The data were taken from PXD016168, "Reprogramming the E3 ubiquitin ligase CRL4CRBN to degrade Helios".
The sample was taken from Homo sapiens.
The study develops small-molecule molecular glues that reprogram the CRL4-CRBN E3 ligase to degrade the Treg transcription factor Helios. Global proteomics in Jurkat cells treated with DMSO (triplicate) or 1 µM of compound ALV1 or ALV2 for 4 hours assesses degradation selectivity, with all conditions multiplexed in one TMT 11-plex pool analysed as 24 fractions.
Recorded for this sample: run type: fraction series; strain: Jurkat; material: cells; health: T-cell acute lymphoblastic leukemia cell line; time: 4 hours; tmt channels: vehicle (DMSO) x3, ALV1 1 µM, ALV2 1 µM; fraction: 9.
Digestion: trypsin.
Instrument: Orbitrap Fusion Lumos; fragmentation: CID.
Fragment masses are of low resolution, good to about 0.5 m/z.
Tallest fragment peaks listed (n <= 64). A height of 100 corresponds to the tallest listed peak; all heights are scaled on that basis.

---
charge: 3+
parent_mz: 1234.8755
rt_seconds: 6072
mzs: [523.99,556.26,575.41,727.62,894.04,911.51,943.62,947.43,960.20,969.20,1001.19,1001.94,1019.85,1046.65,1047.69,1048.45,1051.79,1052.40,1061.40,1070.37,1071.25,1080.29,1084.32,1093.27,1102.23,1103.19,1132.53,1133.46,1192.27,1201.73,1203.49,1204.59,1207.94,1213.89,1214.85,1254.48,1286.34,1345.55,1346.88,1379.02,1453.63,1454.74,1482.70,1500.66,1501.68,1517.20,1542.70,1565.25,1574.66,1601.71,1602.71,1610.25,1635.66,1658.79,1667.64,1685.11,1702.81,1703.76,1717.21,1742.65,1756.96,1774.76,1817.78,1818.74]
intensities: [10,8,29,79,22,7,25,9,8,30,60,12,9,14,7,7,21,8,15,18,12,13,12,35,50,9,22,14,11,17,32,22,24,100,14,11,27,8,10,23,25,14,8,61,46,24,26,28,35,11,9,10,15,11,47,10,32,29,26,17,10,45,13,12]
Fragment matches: 556.26 y5, 947.43 y8 +FED, 1132.53 y10 +GQ, 1203.49 y11 +A, 1500.66 y14 +PTV, 1601.71 y15 +T, 1702.81 y16 +T, 1817.78 y17 +D, 575.41 b3 +(tmt)-TED, 1046.65 b7, 523.99 b7++, 1453.63 b10 +YED, 727.62 b10++, 894.04 b13++ +GM(ox)E, 943.62 b14++ +V, 1001.19 b15++ +D, 1051.79 b16++ +T, 1102.23 b17++ +T, 1286.34 b21++, 1379.02 b23++ +GQ, 1574.66 b26++ +FED, 1667.64 b28++ +AD, 1717.21 b29++ +V, 1774.76 b30++ +D, 1093.27 b17-H2O++, 1192.27 b19-H2O++, 1482.70 y14-H2O or a11, 1047.69 b7 iso1, 1133.46 y10 iso1, 1204.59 y11 iso1, 1454.74 b10 iso1, 1501.68 y14 iso1, 1602.71 y15 iso1, 1703.76 y16 iso1, 1818.74 y17 iso1
Best match: (tmt)-TEDSIRDYEDGM(ox)EVDTTPTVAGQFEDADVDH
Conf.: near certain, 99%
PTMs: a TMT 6/10/11-plex tag on the N-terminus and oxidation on M12
Theoretical neutral mass: 3701.6002 Da
Error: +1.2 ppm
Matched intensity: 65%
Bond coverage: 15 of 30
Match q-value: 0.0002
Source protein: Methylosome subunit pICln (CLNS1A, P54105)
Residues: 207-237
Observed mass: 3701.605 Da
Order not fixed by the main ion series: T1-D3, S4-D7, Y8-D10, G11-E13, P18-V20, G22-Q23, F24-D26, A27-D28